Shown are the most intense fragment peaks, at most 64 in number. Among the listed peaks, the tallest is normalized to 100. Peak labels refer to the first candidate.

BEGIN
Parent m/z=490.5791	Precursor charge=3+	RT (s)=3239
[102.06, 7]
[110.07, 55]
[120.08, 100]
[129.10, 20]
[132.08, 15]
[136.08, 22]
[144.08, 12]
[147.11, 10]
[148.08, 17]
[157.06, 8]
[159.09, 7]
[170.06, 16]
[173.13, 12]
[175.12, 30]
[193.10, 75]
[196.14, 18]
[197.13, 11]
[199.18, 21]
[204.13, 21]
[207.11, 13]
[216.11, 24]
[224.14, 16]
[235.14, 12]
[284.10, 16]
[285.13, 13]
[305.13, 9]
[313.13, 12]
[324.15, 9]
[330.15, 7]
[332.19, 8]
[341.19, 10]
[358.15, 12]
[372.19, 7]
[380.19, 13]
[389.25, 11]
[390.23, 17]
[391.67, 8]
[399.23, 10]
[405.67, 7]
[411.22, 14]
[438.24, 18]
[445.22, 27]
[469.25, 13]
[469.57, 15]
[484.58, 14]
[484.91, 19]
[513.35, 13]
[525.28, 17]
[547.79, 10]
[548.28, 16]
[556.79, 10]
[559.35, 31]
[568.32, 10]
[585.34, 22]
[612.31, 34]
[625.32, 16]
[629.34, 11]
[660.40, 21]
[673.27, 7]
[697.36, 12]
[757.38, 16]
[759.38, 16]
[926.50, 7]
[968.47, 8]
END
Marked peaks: 175.12 (y1 +R), 389.25 (y3 +TL), 559.35 (y5 +GL), 660.40 (y6 +T), 399.23 (y7++ +H), 926.50 (y8 +E), 556.79 (y9++ +W), 625.32 (y10++ +H), 358.15 (b2 +[+57.0215]-YH), 673.27 (b4 +WE), 405.67 (b5++ +H), 390.23 (y7-H2O++), 547.79 (y9-H2O++), 548.28 (y9-NH3++), 193.10 (a1), 330.15 (a2), 484.58 (parent-H2O+++), 484.91 (parent-NH3+++), 102.06 (Imm-E), 110.07 (Imm-H), 136.08 (Imm-Y), 159.09 (Imm-W)
Proposed peptides:
1. [+57.0215]-YHWEHTGLTLR (75%)
2. YH[+57.0215]WEHTGLTLR (10%)
Organism: Homo sapiens

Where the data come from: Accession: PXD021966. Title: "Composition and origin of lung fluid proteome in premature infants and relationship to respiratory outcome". Material from Homo sapiens was analysed. Conditions of this sample: material: blood plasma; clinical group: intubated premature infant with lung injury. Proteins were digested with trypsin. The measurements used Q Exactive as the mass spectrometer and HCD for fragmentation.